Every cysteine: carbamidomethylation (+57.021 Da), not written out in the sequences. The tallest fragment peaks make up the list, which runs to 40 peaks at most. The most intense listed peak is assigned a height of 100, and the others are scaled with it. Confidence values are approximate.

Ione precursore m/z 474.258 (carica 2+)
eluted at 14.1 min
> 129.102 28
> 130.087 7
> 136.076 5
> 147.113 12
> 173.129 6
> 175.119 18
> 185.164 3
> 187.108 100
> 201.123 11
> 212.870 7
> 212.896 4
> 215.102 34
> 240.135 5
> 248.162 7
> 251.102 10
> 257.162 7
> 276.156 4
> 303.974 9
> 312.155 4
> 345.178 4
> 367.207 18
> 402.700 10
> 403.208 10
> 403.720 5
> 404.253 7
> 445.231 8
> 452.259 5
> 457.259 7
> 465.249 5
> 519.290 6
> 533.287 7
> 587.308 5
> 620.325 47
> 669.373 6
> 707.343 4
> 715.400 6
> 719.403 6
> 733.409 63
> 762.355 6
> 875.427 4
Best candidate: DVLSEKEK
Confidence: high, 99%
Mods: none; Chemical formula: C40H70N10O16; Theoretical neutral mass: 946.4971 Da; Matched intensity: 69%; Protein match: Regulation of nuclear pre-mRNA domain-containing protein 1B (RPRD1B, Q9NQG5); Location: 267-274; Precursor neutral mass: 946.501 Da; Order taken from the database: D1-V2
Assignments: 129.10 is y1-18; 130.09 is y1-17; 147.11 is y1; 173.13 is int(LS-28); 187.11 is a2; 201.12 is int(LS); 215.10 is b2; 276.16 is y2; 345.18 is int(SEK); 367.21 is y6^2; 404.25 is y3; 465.25 is precursor-18^2; 533.29 is y4; 620.33 is y5; 715.40 is y6-18; 733.41 is y6

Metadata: Species of origin: Homo sapiens. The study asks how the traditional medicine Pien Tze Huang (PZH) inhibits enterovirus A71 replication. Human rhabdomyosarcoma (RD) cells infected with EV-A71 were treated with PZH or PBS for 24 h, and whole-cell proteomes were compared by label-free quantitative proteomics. Experimental condition: strain: RD cell line; EV-A71 strain H; material: cells; medium: DMEM with 2% FBS; treatment: EV-A71 infection + Pien Tze Huang; dose: 20 µg/mL Pien Tze Huang; MOI 0.01; time: 24 h. Proteolytic enzyme: trypsin. MS instrument: Q Exactive HF | fragmentation: HCD.